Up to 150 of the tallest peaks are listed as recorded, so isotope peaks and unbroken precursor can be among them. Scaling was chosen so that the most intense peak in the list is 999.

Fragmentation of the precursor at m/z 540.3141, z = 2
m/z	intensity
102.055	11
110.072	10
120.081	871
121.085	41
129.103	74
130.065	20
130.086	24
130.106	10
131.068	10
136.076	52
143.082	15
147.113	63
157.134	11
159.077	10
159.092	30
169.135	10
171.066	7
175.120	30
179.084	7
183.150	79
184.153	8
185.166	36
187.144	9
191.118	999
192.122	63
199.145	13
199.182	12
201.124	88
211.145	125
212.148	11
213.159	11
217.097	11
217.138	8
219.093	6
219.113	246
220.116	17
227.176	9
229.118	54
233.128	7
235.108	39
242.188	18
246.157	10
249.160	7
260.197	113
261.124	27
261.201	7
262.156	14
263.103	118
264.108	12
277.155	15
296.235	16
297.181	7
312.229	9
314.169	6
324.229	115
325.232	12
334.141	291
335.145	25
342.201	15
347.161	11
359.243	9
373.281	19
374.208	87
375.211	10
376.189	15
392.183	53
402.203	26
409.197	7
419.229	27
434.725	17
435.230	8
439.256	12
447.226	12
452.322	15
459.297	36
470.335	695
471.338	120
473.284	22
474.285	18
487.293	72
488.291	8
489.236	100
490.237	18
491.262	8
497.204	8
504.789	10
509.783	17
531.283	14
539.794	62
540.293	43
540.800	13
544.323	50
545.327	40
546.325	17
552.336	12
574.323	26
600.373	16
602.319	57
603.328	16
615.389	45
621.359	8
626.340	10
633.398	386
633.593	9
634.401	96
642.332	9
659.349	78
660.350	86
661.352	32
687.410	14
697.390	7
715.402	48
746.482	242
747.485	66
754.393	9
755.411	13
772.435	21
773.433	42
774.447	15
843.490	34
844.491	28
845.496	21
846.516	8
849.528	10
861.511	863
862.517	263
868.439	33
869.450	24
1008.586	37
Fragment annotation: 147.113: y_1 | 260.197: y_2 | 373.281: y_3 | 470.335: y_4 | 633.398: y_5 | 746.482: y_6 | 861.511: y_7 | 1008.586: y_8 | 504.789: y_8²⁺ | 219.113: b_2 | 334.141: b_3 | 447.226: b_4 | 129.103: y_1-H2O | 130.086: y_1-NH3 | 242.188: y_2-H2O | 452.322: y_4-H2O | 191.118: a_2 | 419.229: a_4 | 183.150: int. PL-CO | 199.182: int. LI-CO | 201.124: int. DI-CO | 211.145: int. PL | 227.176: int. LI | 229.118: int. DI | 233.128: int. YP-CO | 235.108: int. FD-CO | 249.160: int. IY-CO | 261.124: int. YP | 263.103: int. FD | 277.155: int. IY | 324.229: int. PLI | 374.208: int. IYP | 376.189: int. FDI | 392.183: int. DIY | 487.293: int. IYPL | 489.236: int. DIYP | 120.081: immonium F | 136.076: immonium Y | 121.085: immonium F isotope | 130.106: y_1-H2O isotope | 184.153: int. PL-CO isotope | 192.122: a_2 isotope | 212.148: int. PL isotope | 220.116: b_2 isotope | 261.201: y_2 isotope | 264.108: int. FD isotope | 325.232: int. PLI isotope | 335.145: b_3 isotope | 375.211: int. IYP isotope | 471.338: y_4 isotope | 490.237: int. DIYP isotope | 634.401: y_5 isotope | 747.485: y_6 isotope | 862.517: y_7 isotope
Best candidate: AFDIYPLIK (near certain, 99%)
Formula: C54H82N10O13; Theoretical neutral mass: 1078.6063 Da; Share of listed intensity explained: 82%; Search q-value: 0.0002; Source protein: Uncharacterized protein (MMP0814, Q6LZ15); Residues: 199-207; Protein's organism: Methanococcus maripaludis; Measured neutral mass: 1078.614 Da; Residues the ladder does not order: none
Another precursor seems to contribute: IVKVFWALDANLAR (3+), giving 175.120: y_1 | 213.159: b_2 | 246.157: y_2 | 359.243: y_3 | 473.284: y_4 | 544.323: y_5 | 659.349: y_6 | 772.435: y_7

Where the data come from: The study covers Nitratidesulfovibrio vulgaris str. Hildenborough and Methanococcus maripaludis S2. The peptides come from proteins digested with trypsin. Spectra from Orbitrap Exploris 480, fragmentation method HCD.